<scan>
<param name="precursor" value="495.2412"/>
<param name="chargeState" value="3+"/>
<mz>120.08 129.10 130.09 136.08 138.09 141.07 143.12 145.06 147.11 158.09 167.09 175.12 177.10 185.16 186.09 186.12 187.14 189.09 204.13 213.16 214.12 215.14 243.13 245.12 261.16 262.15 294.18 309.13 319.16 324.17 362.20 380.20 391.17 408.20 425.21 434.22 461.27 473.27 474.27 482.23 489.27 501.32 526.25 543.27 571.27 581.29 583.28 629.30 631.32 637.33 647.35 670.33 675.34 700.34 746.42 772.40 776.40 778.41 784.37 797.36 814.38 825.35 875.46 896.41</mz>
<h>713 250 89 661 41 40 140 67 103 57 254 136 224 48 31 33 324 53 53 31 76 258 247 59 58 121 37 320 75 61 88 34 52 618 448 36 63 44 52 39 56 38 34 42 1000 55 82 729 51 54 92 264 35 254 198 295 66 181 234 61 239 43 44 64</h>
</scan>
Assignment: (cam)-HNVYVNAGFYSR
Confidence: low
Alternatives: H(cam)NVYVNAGFYSR (very low)
Measured neutral mass: 1482.702 Da
Fragment matches (best match):
- imm(F), 120.08
- imm(Y), 136.08
- y1-NH3, 158.09
- a1, 167.09
- y1, 175.12
- int NA, 186.09
- int NV-CO, 186.12
- int NV, 214.12
- y2-NH3, 245.12
- y2, 262.15
- b2, 309.13
- a3, 380.20
- b3-NH3, 391.17
- b3, 408.20
- y3, 425.21
- a4, 543.27
- b4, 571.27
- y5, 629.30
- b5, 670.33
- y6, 700.34
- b6, 784.37
- y7-NH3, 797.36
- y7, 814.38

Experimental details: Source organism: Flavobacterium johnsoniae. Sample conditions: strain: CJ1827 (streptomycin-resistant derivative of ATCC 17061); material: cell lysate; medium: Casitone Yeast Extract (CYE); extract: anti-GFP co-immunoprecipitation after DSSO cross-linking. The digesting enzyme was trypsin. Acquisition instrument: Q Exactive Plus. These are deconvoluted peaks, so an ion of higher charge, the precursor included, can appear at its 1+ m/z.